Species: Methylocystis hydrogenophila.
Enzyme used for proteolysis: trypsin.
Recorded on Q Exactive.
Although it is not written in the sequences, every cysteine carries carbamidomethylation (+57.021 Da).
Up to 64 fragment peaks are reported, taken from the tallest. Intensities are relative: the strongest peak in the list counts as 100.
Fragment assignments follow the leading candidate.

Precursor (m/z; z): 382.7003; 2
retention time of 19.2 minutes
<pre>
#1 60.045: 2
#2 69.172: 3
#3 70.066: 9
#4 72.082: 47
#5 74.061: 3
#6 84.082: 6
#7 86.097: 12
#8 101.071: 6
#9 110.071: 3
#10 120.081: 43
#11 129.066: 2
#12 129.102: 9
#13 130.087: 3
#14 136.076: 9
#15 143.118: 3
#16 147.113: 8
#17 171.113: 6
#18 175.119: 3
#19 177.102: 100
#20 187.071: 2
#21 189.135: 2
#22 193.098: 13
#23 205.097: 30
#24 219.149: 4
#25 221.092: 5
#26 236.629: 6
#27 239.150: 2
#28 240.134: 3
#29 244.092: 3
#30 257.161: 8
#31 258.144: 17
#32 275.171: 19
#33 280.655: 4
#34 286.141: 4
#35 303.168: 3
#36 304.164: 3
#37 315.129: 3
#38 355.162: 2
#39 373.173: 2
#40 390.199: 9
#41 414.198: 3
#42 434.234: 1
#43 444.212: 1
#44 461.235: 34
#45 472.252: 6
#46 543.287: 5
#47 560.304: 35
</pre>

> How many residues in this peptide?
7 residues in total.

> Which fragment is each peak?
147.11 is y1, 275.17 is y2, 390.20 is y3, 461.24 is y4, 560.30 is y5, 280.66 is y5^2+, 205.10 is b2, 304.16 is b3, 129.10 is y1-H2O, 130.09 is y1-NH3, 257.16 is y2-H2O, 258.14 is y2-NH3, 373.17 is y3-NH3, 444.21 is y4-NH3, 177.10 is a2, 143.12 is VA-CO internal, 171.11 is VA internal, 187.07 is AD internal, 244.09 is DQ internal, 286.14 is VAD internal, 315.13 is ADQ internal, 414.20 is VADQ internal, 72.08 is immonium V, 84.08 is immonium K-NH3, 101.07 is immonium Q, 120.08 is immonium F

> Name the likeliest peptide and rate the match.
{"GFVADQK": "99%"}

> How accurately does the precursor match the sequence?
Since the calculated m/z is 382.7005, the error works out to -0.5 ppm.

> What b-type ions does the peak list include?
b2 and b3.

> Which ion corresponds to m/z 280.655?
m/z 280.655 represents y5^2+, namely the last 5 residues (VADQK), charge 2+.